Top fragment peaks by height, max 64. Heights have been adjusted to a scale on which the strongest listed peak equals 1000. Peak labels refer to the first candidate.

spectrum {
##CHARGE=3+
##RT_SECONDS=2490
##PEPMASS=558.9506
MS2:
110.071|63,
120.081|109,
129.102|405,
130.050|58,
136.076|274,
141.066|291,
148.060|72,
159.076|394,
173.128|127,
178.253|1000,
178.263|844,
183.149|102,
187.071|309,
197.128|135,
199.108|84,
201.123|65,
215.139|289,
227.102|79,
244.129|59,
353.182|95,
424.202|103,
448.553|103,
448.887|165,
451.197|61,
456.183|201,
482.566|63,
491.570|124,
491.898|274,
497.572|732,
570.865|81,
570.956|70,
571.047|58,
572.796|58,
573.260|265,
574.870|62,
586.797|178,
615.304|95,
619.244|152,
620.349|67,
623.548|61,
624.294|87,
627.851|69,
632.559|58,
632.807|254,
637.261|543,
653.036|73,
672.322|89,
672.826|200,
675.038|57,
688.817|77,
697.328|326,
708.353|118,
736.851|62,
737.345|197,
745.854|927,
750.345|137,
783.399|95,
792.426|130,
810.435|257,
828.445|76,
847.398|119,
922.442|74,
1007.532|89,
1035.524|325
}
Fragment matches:
- a2, 215.139
- b3-H2O, 353.182
- y7++, 424.202
- y3, 451.197
- y5-CH4SO, 573.260
- y5-H2O, 619.244
- y5, 637.261
- y6, 750.345
- y7-CH4SO, 783.399
- b7-H2O, 810.435
- b7, 828.445
- y7, 847.398
Suggested sequence: ELQEKLSPLGEEM[Oxidation]R
P(correct): 90%
Calculated mass: 1673.8294 Da
Precursor error: +0.3 ppm
Share of listed intensity explained: 18%
Bond coverage: 4 of 13
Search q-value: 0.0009
Protein match: Apolipoprotein A-I (APOA1, P02647)
Residues the ladder does not order: E1-S7, G10-E11, E12-R14

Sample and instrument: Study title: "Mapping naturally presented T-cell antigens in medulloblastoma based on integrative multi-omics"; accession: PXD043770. The sample material stems from Homo sapiens. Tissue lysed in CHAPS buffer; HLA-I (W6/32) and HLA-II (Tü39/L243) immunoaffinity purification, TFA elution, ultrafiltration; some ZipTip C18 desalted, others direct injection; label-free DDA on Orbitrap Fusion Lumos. Experimental condition: material: brain tumor tissue; clinical group: medulloblastoma; extract: HLA class II immunoprecipitation (Tü39 and L243). The experiment did not involve protease digestion of the sample. Fragmentation was carried out by HCD, with Orbitrap Fusion Lumos as the instrument.